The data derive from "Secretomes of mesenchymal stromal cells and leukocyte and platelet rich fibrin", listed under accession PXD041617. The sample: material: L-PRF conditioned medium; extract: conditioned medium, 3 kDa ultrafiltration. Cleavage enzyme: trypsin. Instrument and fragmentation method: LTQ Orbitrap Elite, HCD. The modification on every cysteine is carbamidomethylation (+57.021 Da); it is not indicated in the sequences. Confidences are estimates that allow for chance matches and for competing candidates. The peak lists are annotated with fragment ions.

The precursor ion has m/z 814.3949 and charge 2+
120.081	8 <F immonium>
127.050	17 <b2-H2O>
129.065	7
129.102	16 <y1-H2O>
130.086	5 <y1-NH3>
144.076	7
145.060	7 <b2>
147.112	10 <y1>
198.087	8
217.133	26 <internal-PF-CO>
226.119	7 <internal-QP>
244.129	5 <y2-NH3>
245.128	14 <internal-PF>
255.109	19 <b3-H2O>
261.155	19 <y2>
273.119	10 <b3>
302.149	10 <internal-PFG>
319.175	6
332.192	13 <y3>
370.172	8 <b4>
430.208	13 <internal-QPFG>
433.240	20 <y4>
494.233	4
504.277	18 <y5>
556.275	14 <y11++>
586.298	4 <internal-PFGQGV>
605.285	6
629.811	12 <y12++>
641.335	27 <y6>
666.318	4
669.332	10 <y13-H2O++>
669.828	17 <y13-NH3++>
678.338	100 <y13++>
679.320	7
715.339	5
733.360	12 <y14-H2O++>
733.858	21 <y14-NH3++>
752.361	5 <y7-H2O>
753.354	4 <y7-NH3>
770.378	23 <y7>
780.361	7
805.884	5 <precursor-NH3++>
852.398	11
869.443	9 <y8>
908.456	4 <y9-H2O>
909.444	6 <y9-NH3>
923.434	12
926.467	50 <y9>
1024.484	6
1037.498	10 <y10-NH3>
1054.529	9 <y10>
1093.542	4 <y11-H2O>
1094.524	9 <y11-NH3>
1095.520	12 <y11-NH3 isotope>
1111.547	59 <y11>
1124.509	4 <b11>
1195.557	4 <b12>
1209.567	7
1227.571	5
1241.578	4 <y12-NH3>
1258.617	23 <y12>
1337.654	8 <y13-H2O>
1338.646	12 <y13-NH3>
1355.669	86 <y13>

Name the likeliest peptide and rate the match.
- GSQPFGQGVEHATANK (0.99)

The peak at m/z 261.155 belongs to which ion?
Identity of m/z 261.155: y2 - the last 2 residues (NK), charge 1+.

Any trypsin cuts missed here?
No site was missed.

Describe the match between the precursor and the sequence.
The expected m/z is 814.3948, making the error +0.1 ppm.